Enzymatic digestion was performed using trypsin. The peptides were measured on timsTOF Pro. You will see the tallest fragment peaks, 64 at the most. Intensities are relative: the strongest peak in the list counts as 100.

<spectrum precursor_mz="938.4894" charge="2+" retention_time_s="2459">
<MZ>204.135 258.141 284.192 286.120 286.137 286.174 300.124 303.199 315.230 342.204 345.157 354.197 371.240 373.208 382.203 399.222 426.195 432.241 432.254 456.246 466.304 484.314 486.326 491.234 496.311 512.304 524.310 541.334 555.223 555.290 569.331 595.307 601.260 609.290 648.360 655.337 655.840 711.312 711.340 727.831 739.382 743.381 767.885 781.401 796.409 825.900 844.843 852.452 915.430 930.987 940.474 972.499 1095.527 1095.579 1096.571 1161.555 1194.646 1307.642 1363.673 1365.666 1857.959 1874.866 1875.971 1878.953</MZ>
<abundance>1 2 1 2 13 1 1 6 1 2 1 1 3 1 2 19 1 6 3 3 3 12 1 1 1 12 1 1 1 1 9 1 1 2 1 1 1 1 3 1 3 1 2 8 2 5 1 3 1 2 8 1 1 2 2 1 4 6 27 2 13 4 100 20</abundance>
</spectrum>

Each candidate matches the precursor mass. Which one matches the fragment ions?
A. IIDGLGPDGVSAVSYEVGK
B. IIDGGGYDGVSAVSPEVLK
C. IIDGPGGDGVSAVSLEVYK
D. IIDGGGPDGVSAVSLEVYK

A.

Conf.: 0.99
Interpreted peaks:
ion	m/z
precursor	1875.971
b4	399.222
internal IDG	286.137
a5	484.314
b5	512.304
b6	569.331
b8	781.401
y3	303.199
y13	1307.642
y4	432.241
b13	1194.646
y8	852.452
y15 2+	739.382
y16 2+	767.885
b12	1095.579
b3	342.204
y3-NH3	286.174
y2	204.135
b7-H2O	648.360
y5	595.307
a6	541.334